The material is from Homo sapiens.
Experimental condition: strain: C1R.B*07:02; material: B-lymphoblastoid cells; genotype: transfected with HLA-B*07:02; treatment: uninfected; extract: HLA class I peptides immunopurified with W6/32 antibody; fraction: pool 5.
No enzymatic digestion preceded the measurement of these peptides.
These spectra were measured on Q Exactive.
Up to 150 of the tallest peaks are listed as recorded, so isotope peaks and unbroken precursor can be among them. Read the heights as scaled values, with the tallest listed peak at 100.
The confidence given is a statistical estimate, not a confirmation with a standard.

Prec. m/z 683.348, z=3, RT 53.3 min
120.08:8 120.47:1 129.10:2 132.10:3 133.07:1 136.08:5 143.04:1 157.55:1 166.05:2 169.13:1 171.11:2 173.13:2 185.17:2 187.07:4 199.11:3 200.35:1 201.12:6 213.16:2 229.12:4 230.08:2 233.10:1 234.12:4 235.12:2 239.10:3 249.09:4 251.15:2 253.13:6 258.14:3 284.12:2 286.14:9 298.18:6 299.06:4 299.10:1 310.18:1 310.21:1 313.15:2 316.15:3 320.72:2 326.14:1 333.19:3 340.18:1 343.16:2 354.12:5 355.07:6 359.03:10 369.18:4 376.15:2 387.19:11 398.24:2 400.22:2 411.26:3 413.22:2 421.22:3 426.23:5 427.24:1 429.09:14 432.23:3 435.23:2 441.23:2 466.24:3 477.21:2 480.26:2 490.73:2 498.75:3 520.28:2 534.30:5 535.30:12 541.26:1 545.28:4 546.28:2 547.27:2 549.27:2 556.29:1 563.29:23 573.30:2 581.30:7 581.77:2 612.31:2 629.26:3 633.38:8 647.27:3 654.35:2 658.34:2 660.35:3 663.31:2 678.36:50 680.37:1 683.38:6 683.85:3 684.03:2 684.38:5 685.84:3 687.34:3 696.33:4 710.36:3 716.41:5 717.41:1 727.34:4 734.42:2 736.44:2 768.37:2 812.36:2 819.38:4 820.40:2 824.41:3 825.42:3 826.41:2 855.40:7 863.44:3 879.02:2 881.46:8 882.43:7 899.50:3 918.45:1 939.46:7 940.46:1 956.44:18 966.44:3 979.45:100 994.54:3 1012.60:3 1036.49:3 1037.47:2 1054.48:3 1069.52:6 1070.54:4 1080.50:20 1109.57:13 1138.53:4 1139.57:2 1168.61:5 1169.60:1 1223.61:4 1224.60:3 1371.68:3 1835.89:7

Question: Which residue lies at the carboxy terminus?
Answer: P (proline).

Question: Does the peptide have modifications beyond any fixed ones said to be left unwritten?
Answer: Yep: oxidation on M8.

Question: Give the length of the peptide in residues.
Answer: It contains 18 residues.

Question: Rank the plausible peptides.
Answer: LPSHVVTM[+15.9949]LDNFPTNLHP (prob. 99%)

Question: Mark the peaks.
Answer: imm(F) = 120.08 | y2-H2O = 235.12 | y2 = 253.13 | b3 = 298.18 | internal-PTN = 313.15 | internal-LDN = 343.16 | internal-M[+15.9949]LD = 376.15 | y7++ = 413.22 | internal-PSHV = 421.22 | internal-PTNL = 426.23 | internal-PTNL 13C = 427.24 | b8-H2O++ = 432.23 | b4 = 435.23 | b8++ = 441.23 | internal-TNLH = 466.24 | y4 = 480.26 | b5 = 534.30 | y5-H2O = 563.29 | y5 = 581.30 | b11++ = 612.31 | b6 = 633.38 | y6-H2O = 660.35 | y6 = 678.36 | b12++ = 685.84 | b7-H2O = 716.41 | b7-H2O 13C = 717.41 | b7 = 734.42 | b8-H2O = 863.44 | b8 = 881.46 | y8 = 939.46 | y8 13C = 940.46 | b9 = 994.54 | y9-H2O = 1036.49 | y9-NH3 = 1037.47 | y9 = 1054.48 | b10 = 1109.57 | b11 = 1223.61

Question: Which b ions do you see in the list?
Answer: b3, b4, b5, b6, b7, b8, b9, b10, b11 and b12.

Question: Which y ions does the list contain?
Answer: y2, y4, y5, y6, y7, y8 and y9.

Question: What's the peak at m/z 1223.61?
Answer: m/z: 1223.61 | Ion: b11 | Description: the first 11 residues (LPSHVVTMLDN), charge 1+

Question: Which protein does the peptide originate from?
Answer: Citrate synthase, mitochondrial (CS, O75390), residues 147 to 164.